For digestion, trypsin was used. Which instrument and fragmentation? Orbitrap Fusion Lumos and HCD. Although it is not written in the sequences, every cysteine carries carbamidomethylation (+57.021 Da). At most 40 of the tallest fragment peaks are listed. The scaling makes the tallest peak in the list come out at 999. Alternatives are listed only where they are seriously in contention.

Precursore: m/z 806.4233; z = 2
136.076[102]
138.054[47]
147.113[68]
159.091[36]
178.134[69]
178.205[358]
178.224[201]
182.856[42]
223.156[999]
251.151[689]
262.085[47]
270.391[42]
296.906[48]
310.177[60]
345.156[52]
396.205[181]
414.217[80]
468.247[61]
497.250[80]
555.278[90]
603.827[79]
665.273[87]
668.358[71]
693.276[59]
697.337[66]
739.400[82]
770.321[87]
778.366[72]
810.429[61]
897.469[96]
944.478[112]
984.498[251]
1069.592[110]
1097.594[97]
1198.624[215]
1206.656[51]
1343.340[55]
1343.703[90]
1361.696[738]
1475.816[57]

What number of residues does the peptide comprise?
Residue count: 15.

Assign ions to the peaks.
136.076 -> Imm-Y, 147.113 -> y1, 223.156 -> a2, 251.151 -> b2, 310.177 -> y2, 396.205 -> b3-H2O, 414.217 -> b3, 468.247 -> y4, 497.250 -> b4-H2O, 555.278 -> y5, 668.358 -> y6, 739.400 -> y7, 810.429 -> y8, 897.469 -> y9, 944.478 -> b9, 984.498 -> y10, 1097.594 -> y11, 1198.624 -> y12, 1343.703 -> y13-H2O, 1361.696 -> y13

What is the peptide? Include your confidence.
HIYTISSAALSASYK
P(correct): 99%

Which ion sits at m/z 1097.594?
Ion y11 is the peak at m/z 1097.594: the last 11 residues (ISSAALSASYK), charge 1+.

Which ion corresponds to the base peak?
It is a2 at m/z 223.156: the first 2 residues (HI), charge 1+, minus CO.